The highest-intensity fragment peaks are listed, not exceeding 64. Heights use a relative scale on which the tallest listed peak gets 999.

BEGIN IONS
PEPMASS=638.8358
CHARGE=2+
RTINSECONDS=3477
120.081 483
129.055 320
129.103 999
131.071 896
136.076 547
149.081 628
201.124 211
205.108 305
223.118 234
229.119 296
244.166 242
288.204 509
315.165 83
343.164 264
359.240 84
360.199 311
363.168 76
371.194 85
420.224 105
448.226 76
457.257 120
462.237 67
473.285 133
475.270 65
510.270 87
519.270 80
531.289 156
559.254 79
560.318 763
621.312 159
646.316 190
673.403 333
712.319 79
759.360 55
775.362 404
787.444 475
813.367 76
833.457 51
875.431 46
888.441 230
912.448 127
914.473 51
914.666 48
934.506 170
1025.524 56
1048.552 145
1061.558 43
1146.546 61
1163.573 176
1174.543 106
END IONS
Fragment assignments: 120.08 [immonium F], 201.12 [a2], 229.12 [b2], 315.17 [a3], 343.16 [b3], 360.20 [y3], 462.24 [FNIS internal], 473.29 [y4], 560.32 [y5], 673.40 [y6], 787.44 [y7], 934.51 [y8], 1048.55 [y9], 1146.55 [y10-NH3], 1163.57 [y10]
Likeliest peptide: IDNFNISIGQR
Est. probability: 0.99
PTMs: none; Molecular formula: C55H89N17O18; Mass error: -0.1 ppm; Share of listed intensity explained: 35%; Cleavages seen: 8 of 10; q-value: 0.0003; Protein match: Protein GCN20 (PF3D7_1121700, Q8IIE9); Precursor neutral mass: 1275.657 Da; Order taken from the database: G9-R11

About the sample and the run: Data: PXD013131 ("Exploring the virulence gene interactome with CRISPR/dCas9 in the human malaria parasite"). The material is from Plasmodium falciparum 3D7. Formaldehyde cross-linked ring-stage parasites, nuclear chromatin sonicated, anti-HA immunoprecipitation of dCas9-3HA, on-bead trypsin/LysC digestion, C18 StageTip desalting; nanoLC-MS/MS data-dependent label-free on Q Exactive HF-X. Proteins were cut into peptides with trypsin. Measured on Q Exactive HF-X (HCD).